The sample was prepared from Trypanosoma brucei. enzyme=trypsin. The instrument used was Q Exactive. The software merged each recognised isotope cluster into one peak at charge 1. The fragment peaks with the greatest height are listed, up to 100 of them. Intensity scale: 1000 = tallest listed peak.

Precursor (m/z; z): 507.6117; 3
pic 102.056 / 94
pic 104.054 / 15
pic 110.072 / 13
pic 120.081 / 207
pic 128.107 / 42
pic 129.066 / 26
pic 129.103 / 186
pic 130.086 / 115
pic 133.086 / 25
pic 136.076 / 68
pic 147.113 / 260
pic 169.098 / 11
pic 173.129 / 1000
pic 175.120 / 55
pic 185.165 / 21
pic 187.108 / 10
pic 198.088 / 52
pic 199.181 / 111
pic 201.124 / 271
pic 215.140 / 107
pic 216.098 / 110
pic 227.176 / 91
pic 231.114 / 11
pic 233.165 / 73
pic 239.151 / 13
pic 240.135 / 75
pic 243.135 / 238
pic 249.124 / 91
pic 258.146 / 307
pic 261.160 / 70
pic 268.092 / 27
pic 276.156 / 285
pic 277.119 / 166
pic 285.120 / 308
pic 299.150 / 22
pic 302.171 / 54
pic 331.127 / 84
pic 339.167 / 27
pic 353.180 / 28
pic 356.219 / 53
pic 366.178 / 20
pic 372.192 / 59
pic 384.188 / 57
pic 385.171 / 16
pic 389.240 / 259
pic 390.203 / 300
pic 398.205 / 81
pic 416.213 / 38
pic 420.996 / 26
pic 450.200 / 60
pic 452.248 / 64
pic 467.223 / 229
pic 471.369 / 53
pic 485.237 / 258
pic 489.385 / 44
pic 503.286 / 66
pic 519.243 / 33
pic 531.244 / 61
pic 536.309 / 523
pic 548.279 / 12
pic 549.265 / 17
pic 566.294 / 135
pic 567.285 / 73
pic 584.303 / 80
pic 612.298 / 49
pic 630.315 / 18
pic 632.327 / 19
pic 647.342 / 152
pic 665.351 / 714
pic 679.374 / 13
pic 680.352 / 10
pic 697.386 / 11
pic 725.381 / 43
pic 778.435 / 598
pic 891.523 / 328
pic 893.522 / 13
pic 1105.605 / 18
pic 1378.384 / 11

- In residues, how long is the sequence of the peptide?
  It contains 13 residues.

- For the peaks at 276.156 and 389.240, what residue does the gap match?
  Delta = 113.084; match: leucine or isoleucine (L/I) (residue mass 113.084).

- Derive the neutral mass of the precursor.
  Neutral mass = 3 × (m/z − 1.00728) = 1519.813 Da.

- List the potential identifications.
  SLTNS(+27.99)VLIEFLEK (85%)

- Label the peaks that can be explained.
  immonium E (102.056), immonium F (120.081), y(1)-H2O (129.103), y(1)-NH3 (130.086), y(1) (147.113), a(2) (173.129), internal-TN-H2O (198.088), internal-LI-CO (199.181), b(2) (201.124), internal-LT (215.140), internal-TN (216.098), internal-LI (227.176), internal-FL-CO (233.165), internal-IE (243.135), internal-EF-CO (249.124), y(2)-H2O (258.146), internal-FL (261.160), y(2) (276.156), internal-EF (277.119), b(3) (302.171), internal-TNS(+27.99) (331.127), internal-LIE (356.219), internal-IEF-H2O (372.192), y(3) (389.240), internal-IEF (390.203), b(4)-H2O (398.205), b(4) (416.213), internal-LIEF (503.286), internal-EFLE (519.243), b(5) (531.244), y(4) (536.309), b(6)-H2O (612.298), b(6) (630.315), y(5)-H2O (647.342), y(5) (665.351), b(7)-H2O (725.381), y(6) (778.435), y(7) (891.523)

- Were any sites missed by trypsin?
  No, none.

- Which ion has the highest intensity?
  Identity of m/z 173.129: a(2) - the first 2 residues (SL), charge 1+, minus CO.

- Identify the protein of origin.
  Sodium stibogluconate resistance protein (Tb07.27E10.660, Q57ZF5), residues 273 to 285.